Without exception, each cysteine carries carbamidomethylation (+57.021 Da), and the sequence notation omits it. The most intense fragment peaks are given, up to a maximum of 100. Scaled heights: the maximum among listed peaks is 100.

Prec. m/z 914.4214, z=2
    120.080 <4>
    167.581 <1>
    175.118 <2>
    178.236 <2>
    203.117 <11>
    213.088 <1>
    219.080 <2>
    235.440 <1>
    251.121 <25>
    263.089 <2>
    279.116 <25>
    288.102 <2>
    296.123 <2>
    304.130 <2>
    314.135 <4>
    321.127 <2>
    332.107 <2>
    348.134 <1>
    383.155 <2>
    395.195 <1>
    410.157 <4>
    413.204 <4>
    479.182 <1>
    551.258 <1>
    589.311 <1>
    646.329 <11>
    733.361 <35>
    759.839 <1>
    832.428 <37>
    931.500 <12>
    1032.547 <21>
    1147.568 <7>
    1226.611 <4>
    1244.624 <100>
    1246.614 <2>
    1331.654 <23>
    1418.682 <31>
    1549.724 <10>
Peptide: FMMSSPDTVVSGGGGGVSR - confident
Modifications: none; Formula: C75H122N22O27S2; Calculated mass: 1826.8291 Da; Intensity explained: 92%; Cleavages seen: 12 of 18; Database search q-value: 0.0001; Protein's organism: Trichoplusia ni; Observed mass: 1826.828 Da; Residues whose order the peaks leave open: F1-M2, G13-S18
Peak assignments:
| m/z | ion |
|---|---|
| 120.080 | immonium F |
| 175.118 | y(1)+ |
| 213.088 | internal PD |
| 219.080 | internal MS |
| 251.121 | a(2)+ |
| 263.089 | internal MM |
| 279.116 | b(2)+ |
| 296.123 | internal PDT-H2O |
| 314.135 | internal PDT |
| 410.157 | b(3)+ |
| 413.204 | internal PDTV |
| 479.182 | b(4)-H2O+ |
| 589.311 | y(7)+ |
| 646.329 | y(8)+ |
| 733.361 | y(9)+ |
| 832.428 | y(10)+ |
| 931.500 | y(11)+ |
| 1032.547 | y(12)+ |
| 1147.568 | y(13)+ |
| 1226.611 | y(14)-H2O+ |
| 1244.624 | y(14)+ |
| 1331.654 | y(15)+ |
| 1418.682 | y(16)+ |
| 1549.724 | y(17)+ |

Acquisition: The study's record names Spodoptera frugiperda and Trichoplusia ni. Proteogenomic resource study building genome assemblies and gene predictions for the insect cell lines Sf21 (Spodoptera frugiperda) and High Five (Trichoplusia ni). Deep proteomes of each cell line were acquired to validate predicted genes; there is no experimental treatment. Recorded for this sample: strain: High Five; material: cells; extract: tryptic peptides, high pH reversed-phase prefractionated; method: MaxQuant Andromeda peak list, HCD FTMS. The peptides result from digestion with trypsin. These are deconvoluted peaks, so an ion of higher charge, the precursor included, can appear at its 1+ m/z.